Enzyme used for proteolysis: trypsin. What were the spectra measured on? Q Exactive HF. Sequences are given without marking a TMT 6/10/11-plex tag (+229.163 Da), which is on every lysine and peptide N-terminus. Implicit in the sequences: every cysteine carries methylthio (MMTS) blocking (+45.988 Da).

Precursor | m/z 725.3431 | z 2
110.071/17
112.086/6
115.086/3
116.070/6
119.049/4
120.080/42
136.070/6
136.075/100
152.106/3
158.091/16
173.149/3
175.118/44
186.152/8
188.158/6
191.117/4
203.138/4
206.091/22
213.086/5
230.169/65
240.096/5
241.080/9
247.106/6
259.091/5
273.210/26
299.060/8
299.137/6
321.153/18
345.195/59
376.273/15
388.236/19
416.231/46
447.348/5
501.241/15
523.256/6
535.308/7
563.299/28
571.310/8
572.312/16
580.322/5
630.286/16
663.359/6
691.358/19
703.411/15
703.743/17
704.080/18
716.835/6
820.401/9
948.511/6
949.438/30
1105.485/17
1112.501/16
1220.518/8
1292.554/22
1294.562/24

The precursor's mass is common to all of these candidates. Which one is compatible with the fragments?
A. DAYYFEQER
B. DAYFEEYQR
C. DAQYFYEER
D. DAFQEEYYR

Answer: D
Totals of matched b and y ions: 4 for A, 4 for B, 4 for C and 11 for D.

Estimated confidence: 99%
Fragment matches:
136.075 imm Y
230.169 cleaved tag
345.195 b1+
416.231 b2+
175.118 y1+
120.080 imm F
949.438 b6+
563.299 b3+
388.236 a2+
691.358 b4+
321.153 y2-NH3+
1105.485 y8+
158.091 y1-NH3+
630.286 y4+
1112.501 b7+
501.241 y3+
241.080 internal EE-H2O
820.401 b5+
535.308 a3+
716.835 prec-NH3++
663.359 a4+
112.086 imm R-NH3
259.091 internal EE